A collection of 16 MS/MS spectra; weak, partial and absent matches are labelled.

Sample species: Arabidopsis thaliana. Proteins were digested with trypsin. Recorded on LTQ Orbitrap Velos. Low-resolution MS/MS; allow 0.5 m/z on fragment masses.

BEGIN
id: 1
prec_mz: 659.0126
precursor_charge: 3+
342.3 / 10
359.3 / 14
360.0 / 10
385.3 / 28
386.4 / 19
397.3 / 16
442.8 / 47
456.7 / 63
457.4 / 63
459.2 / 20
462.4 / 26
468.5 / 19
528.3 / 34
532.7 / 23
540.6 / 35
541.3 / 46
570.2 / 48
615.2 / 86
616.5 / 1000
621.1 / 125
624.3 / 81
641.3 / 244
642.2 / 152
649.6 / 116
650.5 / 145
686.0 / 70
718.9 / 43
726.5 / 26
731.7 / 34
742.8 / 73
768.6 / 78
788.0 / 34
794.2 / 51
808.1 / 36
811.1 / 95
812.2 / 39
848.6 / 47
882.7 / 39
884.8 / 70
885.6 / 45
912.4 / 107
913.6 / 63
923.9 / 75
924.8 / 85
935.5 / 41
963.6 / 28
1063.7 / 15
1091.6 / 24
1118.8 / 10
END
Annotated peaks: y3+ +PLR (385.3), y8+ (912.4), y13++ (686.0), y15++ +HL (811.1), y17+++ +PE (616.5), b9+ (848.6), b10+ +S (935.5), b11+ +K (1063.7), b13++ +PS (624.3), b15++ +VS(fo) (731.7), b13-H2O++ (615.2), y8+ iso1 (913.6)
Best hit: GAPEHLTAASKPSVS(fo)EPLR
Reliability: low
Other contenders: GAPEHLTAASKPS(fo)VSEPLR [very low]; GAPEHLTAAS(fo)KPSVSEPLR [very low]

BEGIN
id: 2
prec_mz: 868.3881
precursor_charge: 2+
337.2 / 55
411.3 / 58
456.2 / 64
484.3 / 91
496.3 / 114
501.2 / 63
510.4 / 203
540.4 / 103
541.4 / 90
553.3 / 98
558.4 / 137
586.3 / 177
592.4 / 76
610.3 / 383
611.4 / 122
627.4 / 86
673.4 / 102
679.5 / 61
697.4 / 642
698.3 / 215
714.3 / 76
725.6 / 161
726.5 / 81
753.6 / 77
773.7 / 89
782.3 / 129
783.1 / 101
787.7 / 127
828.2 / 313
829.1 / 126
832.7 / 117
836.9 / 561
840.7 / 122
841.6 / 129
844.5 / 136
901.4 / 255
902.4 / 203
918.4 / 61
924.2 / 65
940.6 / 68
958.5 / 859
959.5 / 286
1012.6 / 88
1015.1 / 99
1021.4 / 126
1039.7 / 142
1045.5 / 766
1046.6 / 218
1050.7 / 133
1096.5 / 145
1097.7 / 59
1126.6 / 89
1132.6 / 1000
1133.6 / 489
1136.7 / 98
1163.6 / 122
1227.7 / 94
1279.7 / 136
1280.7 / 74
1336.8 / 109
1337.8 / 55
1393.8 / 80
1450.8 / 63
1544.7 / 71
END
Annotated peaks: y4+ (496.3), y5+ +G (553.3), y6+ +G (610.3), y7+ +S (697.4), y8+ +F (844.5), y9+ +G (901.4), y10+ +G (958.5), y11+ +S (1045.5), y12+ +S (1132.6), y13+ +F (1279.7), y14+ +G (1336.8), y15+ +G (1393.8), y16+ +G (1450.8), b12+ (1039.7), b13+ +S (1126.6), y6-H2O+ (592.4), y7-H2O+ (679.5), y10-H2O+ (940.6), b7-H2O+ (586.3), b8-H2O+ (673.4), b12-H2O+ (1021.4), b18-NH3+ (1544.7), y6+ iso1 (611.4), y7+ iso1 (698.3), y10+ iso1 (959.5), y11+ iso1 (1046.6), y12+ iso1 (1133.6), y13+ iso1 (1280.7), y14+ iso1 (1337.8)
Best hit: GS(fo)LGGGFSSGGFSGGSFSR
Reliability: medium
Other contenders: (fo)-GSLGGGFSSGGFSGGSFSR [very low]
Organism: Homo sapiens

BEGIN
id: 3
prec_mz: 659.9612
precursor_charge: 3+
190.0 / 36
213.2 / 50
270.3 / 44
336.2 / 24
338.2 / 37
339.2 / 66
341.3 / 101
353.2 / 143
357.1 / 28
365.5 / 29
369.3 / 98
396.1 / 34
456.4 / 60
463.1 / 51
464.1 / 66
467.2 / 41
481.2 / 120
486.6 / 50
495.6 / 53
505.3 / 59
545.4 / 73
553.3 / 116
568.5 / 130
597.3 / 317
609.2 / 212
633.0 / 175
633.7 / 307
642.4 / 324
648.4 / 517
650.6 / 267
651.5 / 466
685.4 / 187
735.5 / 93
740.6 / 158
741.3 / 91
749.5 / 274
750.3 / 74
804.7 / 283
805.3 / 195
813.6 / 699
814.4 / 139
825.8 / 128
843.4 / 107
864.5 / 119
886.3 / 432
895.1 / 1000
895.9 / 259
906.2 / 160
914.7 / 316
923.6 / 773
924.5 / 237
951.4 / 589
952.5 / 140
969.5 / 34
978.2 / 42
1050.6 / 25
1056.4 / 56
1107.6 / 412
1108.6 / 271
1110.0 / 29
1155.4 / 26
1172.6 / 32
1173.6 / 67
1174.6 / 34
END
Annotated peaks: y2+ +GN (190.0), y3+ +Y (353.2), y4+ +Q (481.2), y5+ +Q (609.2), y7+ +SF (843.4), y10+ +SNQ (1172.6), b7+ (735.5), b11++ (568.5), b13++ +SF (685.4), b14++ +Q (749.5), b15++ +Q (813.6), b16++ +Y (895.1), b17++ +G (923.6), y3-NH3+ (336.2), y4-NH3+ (464.1), y10-NH3+ (1155.4), b14-H2O++ (740.6), b15-H2O++ (804.7), b17-H2O++ (914.7)
Best hit: GPQTVHDASNQSFQQYGN
Reliability: fairly high
Other contenders: none in contention
Backbone bonds with an ion: 8 of 17
Residues whose order the peaks leave open: G1-D7, S9-Q11, S12-F13

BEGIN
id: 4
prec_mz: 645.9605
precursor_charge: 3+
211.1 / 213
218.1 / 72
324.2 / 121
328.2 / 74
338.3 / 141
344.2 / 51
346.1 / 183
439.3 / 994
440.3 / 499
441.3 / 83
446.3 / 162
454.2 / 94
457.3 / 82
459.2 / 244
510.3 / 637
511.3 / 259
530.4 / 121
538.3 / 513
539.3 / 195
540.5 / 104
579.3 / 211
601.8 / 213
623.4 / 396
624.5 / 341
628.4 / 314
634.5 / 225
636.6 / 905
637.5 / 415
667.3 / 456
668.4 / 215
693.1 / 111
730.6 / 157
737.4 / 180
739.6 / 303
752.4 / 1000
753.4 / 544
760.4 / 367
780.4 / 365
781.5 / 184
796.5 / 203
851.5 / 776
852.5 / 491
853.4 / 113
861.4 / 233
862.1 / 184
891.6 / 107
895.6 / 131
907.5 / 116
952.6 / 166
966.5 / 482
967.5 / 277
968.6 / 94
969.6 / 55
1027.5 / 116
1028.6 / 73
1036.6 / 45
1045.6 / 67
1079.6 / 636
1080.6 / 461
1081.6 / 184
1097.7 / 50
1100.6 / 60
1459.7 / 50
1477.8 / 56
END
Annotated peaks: y2+ +AK (218.1), y3+ +Q (346.1), y4+ +L (459.2), y5+ +A (530.4), y7+ +DD (760.4), y8+ +M (891.6), y8++ (446.3), y14++ (861.4), b8+ (1045.6), b12+ (1477.8), b12++ (739.6), b15++ +LQA (895.6), y3-H2O+ (328.2), b3-H2O+ (344.2), b4-H2O+ (457.3), b8-H2O+ (1027.5), b12-H2O+ (1459.7), b8-H2O+ iso1 (1028.6)
Best hit: (ac)-TAFIDYYEMDDALQAK
Reliability: medium
Other contenders: none in contention

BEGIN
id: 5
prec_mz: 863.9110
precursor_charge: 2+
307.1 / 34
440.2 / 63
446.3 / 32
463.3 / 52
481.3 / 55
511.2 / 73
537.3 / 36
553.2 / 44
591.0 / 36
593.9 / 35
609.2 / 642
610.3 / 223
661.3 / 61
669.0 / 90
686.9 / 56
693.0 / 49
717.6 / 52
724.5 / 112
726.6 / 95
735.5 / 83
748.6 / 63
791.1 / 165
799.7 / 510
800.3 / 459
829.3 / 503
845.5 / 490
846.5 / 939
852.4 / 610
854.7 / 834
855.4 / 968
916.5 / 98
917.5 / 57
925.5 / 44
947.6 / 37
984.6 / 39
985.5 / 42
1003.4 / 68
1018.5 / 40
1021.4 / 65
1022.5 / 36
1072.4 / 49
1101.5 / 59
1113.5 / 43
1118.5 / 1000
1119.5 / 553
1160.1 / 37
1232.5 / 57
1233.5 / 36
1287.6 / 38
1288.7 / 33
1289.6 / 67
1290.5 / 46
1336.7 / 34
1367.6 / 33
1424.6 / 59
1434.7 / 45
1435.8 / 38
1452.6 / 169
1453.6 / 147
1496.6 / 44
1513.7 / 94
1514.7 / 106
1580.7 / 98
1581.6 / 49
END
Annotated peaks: y6+ (609.2), y7+ +N(deam) (724.5), y9+ +NS (925.5), y9++ (463.3), y10+ +F (1072.4), y13+ +AGS (1287.6), y15+ +PE (1513.7), b4+ (440.2), b5+ +A (511.2), b9+ (916.5), b10+ +S (1003.4), b11+ +N(deam) (1118.5), b13+ +GG (1232.5), b14+ +G (1289.6), b15+ +Y (1452.6), b16+ +K (1580.7), b16++ (791.1), y15-NH3+ (1496.6), b10-H2O+ (985.5), b11-NH3+ (1101.5), b15-H2O+ (1434.7), a15+ (1424.6), precursor-H2O++ (854.7), y6+ iso1 (610.3), b9+ iso1 (917.5), b11+ iso1 (1119.5), b13+ iso1 (1233.5), y13+ iso1 (1288.7), b14+ iso1 (1290.5), b15-H2O+ iso1 (1435.8), b15+ iso1 (1453.6), y15+ iso1 (1514.7), b16+ iso1 (1581.6)
Best hit: GRPEAGSFNSN(deam)GGGYKK
Reliability: high
Other contenders: none in contention
Backbone bonds with an ion: 12 of 16
Organism: Arabidopsis thaliana
Residues whose order the peaks leave open: G1-R2, P3-E4, G6-S7

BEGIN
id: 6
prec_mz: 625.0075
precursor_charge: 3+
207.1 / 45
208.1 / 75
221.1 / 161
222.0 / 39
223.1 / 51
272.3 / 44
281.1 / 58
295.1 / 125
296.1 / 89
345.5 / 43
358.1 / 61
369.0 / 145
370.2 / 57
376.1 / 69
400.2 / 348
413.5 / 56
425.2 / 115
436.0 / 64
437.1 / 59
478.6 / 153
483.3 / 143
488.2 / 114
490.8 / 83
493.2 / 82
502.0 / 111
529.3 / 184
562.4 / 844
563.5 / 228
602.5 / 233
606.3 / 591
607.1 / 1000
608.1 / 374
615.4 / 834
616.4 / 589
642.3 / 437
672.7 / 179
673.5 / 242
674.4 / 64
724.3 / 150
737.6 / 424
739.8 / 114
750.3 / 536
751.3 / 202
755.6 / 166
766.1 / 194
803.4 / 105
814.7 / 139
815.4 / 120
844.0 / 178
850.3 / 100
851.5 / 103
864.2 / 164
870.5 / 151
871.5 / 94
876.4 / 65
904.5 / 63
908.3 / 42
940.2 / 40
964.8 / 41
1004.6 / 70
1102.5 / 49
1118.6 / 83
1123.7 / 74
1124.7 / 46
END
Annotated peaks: y5++ (272.3), y6+ +V (642.3), y13++ (672.7), b4+ (529.3), b7+ +FLS (876.4), b16++ (850.3)
Best hit: (ac)-VHHLFLSGNSPVALPSR
Reliability: low
Other contenders: none in contention

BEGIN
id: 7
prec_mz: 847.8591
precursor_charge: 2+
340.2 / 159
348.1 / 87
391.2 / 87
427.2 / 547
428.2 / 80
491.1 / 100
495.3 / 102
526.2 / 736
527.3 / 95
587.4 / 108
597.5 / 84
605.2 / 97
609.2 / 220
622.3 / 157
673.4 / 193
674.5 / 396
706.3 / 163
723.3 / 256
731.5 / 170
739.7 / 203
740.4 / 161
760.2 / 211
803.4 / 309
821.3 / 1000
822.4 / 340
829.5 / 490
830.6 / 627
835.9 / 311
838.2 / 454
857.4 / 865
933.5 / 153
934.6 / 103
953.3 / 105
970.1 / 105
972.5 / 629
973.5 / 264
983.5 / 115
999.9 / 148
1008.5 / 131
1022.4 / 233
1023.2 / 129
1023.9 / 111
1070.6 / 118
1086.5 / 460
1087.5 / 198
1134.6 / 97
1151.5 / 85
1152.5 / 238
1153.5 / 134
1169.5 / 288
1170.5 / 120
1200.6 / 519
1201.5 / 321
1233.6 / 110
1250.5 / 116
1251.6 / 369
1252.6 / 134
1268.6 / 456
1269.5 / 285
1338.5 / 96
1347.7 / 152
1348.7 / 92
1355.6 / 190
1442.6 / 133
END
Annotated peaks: y3+ +SPH (340.2), y4+ +S (427.2), y5+ +V (526.2), y6+ +F (673.4), y7+ +S (760.2), y8+ +P (857.4), y9+ +D (972.5), y10+ +N (1086.5), y11+ +N (1200.6), y12+ +F (1347.7), y12++ (674.5), y13++ +M (739.7), b3+ +TDM (348.1), b4+ +F (495.3), b5+ +N (609.2), b6+ +N (723.3), b7+ +D (838.2), b9+ +PS (1022.4), b10+ +F (1169.5), b11+ +V (1268.6), b12+ +S (1355.6), b13+ +S (1442.6), b6-NH3+ (706.3), b7-NH3+ (821.3), b10-H2O+ (1151.5), b10-NH3+ (1152.5), b11-H2O+ (1250.5), b12-NH3+ (1338.5), y4+ iso1 (428.2), y5+ iso1 (527.3), b7-NH3+ iso1 (822.4), y9+ iso1 (973.5), y10+ iso1 (1087.5), b10-NH3+ iso1 (1153.5), b10+ iso1 (1170.5), y11+ iso1 (1201.5), b11+ iso1 (1269.5), y12+ iso1 (1348.7)
Best hit: TDMFNNDPSFVSSPH
Reliability: high
Other contenders: none in contention
Backbone bonds with an ion: 12 of 14
Residues whose order the peaks leave open: T1-D2, P14-H15

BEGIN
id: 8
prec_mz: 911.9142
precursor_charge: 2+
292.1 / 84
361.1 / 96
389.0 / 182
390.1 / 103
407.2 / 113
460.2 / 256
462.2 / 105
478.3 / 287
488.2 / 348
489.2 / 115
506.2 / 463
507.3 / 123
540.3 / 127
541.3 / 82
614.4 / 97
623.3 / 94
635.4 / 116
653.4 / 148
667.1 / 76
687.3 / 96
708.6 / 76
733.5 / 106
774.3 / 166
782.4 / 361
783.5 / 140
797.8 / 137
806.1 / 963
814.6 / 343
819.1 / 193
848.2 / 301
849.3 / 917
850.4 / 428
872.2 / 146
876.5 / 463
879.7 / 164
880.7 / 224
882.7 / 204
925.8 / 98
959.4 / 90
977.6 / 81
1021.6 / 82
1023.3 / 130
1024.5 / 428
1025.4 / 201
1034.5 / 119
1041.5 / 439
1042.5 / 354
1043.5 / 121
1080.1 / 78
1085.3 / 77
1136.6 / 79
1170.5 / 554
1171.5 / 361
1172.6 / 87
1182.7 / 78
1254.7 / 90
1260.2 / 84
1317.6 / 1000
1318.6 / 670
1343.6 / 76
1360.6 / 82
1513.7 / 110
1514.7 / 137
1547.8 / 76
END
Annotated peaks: y4+ (540.3), y5+ +M(ox) (687.3), y8+ +QPE (1041.5), y9+ +E (1170.5), y10+ +F (1317.6), y12+ +PV (1513.7), y13++ +P (806.1), b4+ (407.2), b5+ +V (506.2), b6+ +F (653.4), b7+ +E (782.4), b10+ +QPE (1136.6), b13+ +M(ox)TY (1547.8), y8-NH3+ (1024.5), b3-H2O+ (292.1), b5-H2O+ (488.2), b6-H2O+ (635.4), a5+ (478.3), b5-H2O+ iso1 (489.2), b5+ iso1 (507.3), b7+ iso1 (783.5), y8-NH3+ iso1 (1025.4), y8+ iso1 (1042.5), y9+ iso1 (1171.5), y10+ iso1 (1318.6)
Best hit: (+26)-EGPPVFEQPEM(ox)TYEK
Reliability: fairly high
Other contenders: none in contention
Backbone bonds with an ion: 9 of 14
Residues whose order the peaks leave open: E1-G2, Q8-E10, T12-Y13, E14-K15

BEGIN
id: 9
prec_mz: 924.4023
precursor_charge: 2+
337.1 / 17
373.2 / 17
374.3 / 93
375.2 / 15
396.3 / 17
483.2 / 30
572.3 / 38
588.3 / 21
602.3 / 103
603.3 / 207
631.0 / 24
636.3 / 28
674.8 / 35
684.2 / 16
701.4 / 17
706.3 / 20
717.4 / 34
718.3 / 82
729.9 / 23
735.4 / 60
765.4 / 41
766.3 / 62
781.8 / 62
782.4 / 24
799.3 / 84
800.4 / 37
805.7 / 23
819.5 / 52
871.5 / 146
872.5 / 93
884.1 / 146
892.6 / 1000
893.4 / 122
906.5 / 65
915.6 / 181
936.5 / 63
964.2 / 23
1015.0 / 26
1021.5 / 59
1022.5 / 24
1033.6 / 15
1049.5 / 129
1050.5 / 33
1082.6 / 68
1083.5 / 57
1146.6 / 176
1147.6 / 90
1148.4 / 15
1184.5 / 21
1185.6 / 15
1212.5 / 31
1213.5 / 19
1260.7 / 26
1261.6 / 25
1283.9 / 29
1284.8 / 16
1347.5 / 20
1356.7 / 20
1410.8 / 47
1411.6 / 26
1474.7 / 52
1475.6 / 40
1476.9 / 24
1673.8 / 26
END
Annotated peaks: y3+ +QAR (374.3), y5+ +M(ox)D (636.3), y7+ +HY (936.5), y9+ +PL (1146.6), y10+ +N (1260.7), y10++ (631.0), b3+ +(fo)-QES (373.2), b5+ +QS (588.3), b10+ (1212.5), b12+ +M(ox)D (1474.7), b4-H2O+ (483.2), a9+ (1021.5), b7+ or y6+ (799.3), y8+ or b9+ (1049.5), precursor-H2O++ (915.6), y3+ iso1 (375.2), y9+ iso1 (1147.6), b10+ iso1 (1213.5), y10+ iso1 (1261.6), b12+ iso1 (1475.6)
Best hit: (fo)-QESQSNPLHYM(ox)DQAR
Reliability: fairly high
Other contenders: none in contention
Backbone bonds with an ion: 6 of 14
Residues whose order the peaks leave open: Q1-S3, Q4-S5, P7-L8, H9-Y10, M11-D12, Q13-R15

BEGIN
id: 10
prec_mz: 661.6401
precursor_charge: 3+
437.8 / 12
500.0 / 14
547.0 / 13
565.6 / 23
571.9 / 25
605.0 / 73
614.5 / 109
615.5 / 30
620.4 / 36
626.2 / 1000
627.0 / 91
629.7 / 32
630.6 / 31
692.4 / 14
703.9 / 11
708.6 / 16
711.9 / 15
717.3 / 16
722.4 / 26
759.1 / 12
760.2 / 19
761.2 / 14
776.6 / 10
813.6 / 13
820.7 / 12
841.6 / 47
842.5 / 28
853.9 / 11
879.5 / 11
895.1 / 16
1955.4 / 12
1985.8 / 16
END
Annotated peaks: b12++ (565.6)
Best hit: (+26)-GPYESGSGHSSGLGHRESR
Reliability: very low
Other contenders: none in contention

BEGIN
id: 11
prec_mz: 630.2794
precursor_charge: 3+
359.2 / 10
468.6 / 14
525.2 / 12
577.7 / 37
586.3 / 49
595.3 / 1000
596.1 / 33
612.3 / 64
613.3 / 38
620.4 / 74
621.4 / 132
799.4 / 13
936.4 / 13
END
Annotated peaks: none made
Best hit: unidentified

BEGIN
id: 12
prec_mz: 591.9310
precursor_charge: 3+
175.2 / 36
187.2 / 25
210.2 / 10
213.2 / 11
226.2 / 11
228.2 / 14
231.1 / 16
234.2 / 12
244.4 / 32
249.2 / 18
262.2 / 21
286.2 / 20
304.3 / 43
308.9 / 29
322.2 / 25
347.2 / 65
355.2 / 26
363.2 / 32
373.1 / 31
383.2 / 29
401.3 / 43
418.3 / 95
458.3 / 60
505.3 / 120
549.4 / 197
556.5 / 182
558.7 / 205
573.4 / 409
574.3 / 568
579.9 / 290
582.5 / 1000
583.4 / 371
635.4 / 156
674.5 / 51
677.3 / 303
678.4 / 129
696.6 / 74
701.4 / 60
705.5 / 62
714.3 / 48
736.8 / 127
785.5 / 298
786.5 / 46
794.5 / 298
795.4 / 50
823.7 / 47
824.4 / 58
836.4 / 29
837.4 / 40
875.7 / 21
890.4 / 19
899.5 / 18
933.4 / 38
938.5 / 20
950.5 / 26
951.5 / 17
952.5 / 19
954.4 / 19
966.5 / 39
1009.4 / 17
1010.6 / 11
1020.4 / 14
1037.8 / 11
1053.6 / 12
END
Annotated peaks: y1+ +R (175.2), y3+ +TA (347.2), y4+ +A (418.3), y5+ +S (505.3), y7+ +GD (677.3), y8+ +F (824.4), y15++ (736.8), y16++ +S(fo) (794.5), y17+++ +E (573.4), b2+ +GE (187.2), b9+ (836.4), b10+ +N (950.5), b11++ +F (549.4), b13++ +GD (635.4), b15++ +SA (714.3), y16-H2O++ (785.5), b10-NH3+ (933.4), y7+ iso1 (678.4), b10+ iso1 (951.5)
Best hit: GES(fo)GPGHVSNFGDSATAR
Reliability: medium
Other contenders: GESGPGHVS(fo)NFGDSATAR [very low]

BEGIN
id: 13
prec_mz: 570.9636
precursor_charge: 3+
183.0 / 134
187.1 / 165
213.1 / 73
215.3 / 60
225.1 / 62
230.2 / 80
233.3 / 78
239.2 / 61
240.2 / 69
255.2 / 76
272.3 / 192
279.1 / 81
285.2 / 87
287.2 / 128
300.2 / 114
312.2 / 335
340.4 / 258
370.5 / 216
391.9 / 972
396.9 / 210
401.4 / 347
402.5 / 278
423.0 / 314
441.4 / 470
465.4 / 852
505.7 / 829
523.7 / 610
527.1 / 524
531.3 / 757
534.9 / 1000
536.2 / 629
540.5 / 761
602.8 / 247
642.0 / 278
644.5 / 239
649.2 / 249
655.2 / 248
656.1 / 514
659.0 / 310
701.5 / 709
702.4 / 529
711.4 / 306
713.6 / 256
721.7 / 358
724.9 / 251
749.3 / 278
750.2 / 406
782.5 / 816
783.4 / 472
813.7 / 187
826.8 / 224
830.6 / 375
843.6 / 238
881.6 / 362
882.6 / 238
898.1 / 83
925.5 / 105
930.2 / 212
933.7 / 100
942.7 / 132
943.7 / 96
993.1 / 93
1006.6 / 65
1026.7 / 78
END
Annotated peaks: y3+ +IIR (401.4), y5+ +NE (644.5), y6+ +G (701.5), y7+ +E (830.6), y8++ +V (465.4), y13++ (721.7), b6+ (711.4), b7+ +A (782.5), b7++ (391.9), b8+ +V (881.6), b8++ (441.4), b9++ +E (505.7), b12++ +GNE (656.1), b7+ iso1 (783.4), b8+ iso1 (882.6)
Best hit: (+26)-NEGRDLAVEGNEIIR
Reliability: medium
Other contenders: none in contention

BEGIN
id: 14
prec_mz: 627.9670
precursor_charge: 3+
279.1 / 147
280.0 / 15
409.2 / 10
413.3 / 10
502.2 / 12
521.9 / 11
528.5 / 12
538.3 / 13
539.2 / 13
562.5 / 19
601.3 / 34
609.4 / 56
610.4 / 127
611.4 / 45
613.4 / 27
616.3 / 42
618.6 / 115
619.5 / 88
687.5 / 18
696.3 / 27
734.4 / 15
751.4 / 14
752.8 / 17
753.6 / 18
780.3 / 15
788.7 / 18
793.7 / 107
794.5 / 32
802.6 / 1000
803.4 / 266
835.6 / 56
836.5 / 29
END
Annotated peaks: none made
Best hit: unknown

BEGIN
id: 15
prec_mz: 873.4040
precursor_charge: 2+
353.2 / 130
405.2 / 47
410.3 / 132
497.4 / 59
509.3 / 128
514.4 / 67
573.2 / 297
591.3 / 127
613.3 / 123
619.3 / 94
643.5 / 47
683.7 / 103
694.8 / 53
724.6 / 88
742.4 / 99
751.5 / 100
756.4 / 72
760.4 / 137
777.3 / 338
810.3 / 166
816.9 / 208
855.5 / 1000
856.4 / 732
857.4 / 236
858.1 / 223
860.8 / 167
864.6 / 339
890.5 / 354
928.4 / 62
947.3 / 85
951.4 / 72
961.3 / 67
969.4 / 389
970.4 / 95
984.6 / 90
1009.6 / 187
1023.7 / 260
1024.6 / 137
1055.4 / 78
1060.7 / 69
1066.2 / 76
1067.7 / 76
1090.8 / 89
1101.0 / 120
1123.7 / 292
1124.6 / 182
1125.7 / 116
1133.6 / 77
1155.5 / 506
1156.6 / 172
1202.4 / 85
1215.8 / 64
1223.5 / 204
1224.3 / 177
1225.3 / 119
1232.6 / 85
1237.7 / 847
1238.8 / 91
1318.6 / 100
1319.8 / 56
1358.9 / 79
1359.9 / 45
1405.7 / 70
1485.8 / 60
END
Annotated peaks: y5+ (613.3), y6+ +E (742.4), y7+ +N (856.4), y8+ +L (969.4), y9+ +W (1155.5), y10+ +Y (1318.6), y11+ +S (1405.7), y13++ +VN (810.3), b5+ (591.3), b6+ +W (777.3), b7+ +L (890.5), b9+ +NE (1133.6), y8-H2O+ (951.4), y12-H2O++ (751.5), b4-H2O+ (410.3), b5-H2O+ (573.2), b6-NH3+ or y12++ (760.4), precursor-H2O++ (864.6), y7+ iso1 (857.4), y8+ iso1 (970.4), y9+ iso1 (1156.6)
Best hit: (fo)-VVNSYWLNEDSTYK
Reliability: fairly high
Other contenders: none in contention
Backbone bonds with an ion: 8 of 13
Residues whose order the peaks leave open: V2-N3, D10-K14

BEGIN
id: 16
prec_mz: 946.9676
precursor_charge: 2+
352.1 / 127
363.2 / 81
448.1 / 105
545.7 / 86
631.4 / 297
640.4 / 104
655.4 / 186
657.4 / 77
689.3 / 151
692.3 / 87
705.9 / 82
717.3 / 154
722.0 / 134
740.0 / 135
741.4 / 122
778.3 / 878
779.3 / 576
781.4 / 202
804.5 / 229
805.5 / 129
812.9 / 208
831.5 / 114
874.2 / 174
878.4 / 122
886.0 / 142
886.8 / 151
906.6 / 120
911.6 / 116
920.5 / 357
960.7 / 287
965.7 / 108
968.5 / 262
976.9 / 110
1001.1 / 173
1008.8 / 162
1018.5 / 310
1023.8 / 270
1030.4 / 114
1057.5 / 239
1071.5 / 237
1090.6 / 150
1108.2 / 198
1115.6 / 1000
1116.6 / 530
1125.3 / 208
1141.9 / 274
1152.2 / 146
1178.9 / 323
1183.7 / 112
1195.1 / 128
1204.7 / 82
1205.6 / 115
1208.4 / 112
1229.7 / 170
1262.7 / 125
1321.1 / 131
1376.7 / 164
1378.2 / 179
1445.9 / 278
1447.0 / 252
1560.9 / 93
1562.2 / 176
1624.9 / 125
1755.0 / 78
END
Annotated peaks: y4+ (448.1), y6+ +KL (689.3), y7+ +D (804.5), y9+ +TI (1018.5), y10+ +P (1115.6), y11+ +F (1262.7), y12+ +N (1376.7), y14+ +TF (1624.9), y14++ (812.9), b5+ (631.4), b6+ +F (778.3), b10+ (1204.7), b12+ +KL (1445.9), b13+ +D (1560.9), b9-H2O+ (1071.5), b6+ iso1 (779.3), y7+ iso1 (805.5), y10+ iso1 (1116.6), b12+ iso1 (1447.0)
Best hit: (+26)-EITFNFPTIDKLDGQE
Reliability: fairly high
Other contenders: none in contention
Backbone bonds with an ion: 9 of 15
Organism: Arabidopsis thaliana
Residues whose order the peaks leave open: E1-I2, T3-F4, T8-I9, K11-L12, G14-E16